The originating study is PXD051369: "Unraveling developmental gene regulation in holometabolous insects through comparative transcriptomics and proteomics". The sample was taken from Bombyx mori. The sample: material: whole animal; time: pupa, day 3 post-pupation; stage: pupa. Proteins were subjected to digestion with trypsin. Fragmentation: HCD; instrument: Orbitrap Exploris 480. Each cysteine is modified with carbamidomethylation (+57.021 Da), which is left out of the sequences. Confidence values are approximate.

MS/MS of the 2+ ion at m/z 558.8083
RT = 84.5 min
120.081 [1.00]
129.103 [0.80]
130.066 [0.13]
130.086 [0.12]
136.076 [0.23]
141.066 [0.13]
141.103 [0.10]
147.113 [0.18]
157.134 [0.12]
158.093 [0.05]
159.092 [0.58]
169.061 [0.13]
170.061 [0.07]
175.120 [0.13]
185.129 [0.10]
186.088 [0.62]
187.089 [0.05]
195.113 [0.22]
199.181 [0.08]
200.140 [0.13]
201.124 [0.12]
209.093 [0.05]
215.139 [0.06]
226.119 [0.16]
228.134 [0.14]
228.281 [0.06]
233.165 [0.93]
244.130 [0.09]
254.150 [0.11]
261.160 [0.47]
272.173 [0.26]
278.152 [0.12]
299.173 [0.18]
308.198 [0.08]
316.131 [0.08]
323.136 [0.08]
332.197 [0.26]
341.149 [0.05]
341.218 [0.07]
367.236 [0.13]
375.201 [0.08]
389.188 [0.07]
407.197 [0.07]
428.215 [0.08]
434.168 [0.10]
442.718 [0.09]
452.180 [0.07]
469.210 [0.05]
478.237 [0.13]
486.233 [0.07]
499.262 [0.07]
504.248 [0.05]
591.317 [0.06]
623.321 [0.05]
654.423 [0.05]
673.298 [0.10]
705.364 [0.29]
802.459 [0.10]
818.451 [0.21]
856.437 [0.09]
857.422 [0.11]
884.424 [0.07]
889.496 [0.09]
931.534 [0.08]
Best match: ANLINLAEMK
Confidence: 99%
Theoretical neutral mass: 1115.6009 Da
Explained intensity: 30%
Backbone bonds with an ion: 8 of 9
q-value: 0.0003
Measured neutral mass: 1115.602 Da
Order not fixed by the main ion series: A1-N2
Matched peaks:
- y1-H2O, 129.103
- y1-NH3, 130.086
- y1, 147.113
- a2, 158.093
- b2-NH3, 169.061
- b2, 186.088
- y2, 278.152
- b3, 299.173
- internal NLI, 341.218
- y3-H2O, 389.188
- y3, 407.197
- internal NLAE, 428.215
- y4, 478.237
- y5, 591.317
- y6, 705.364
- y7, 818.451
- y8, 931.534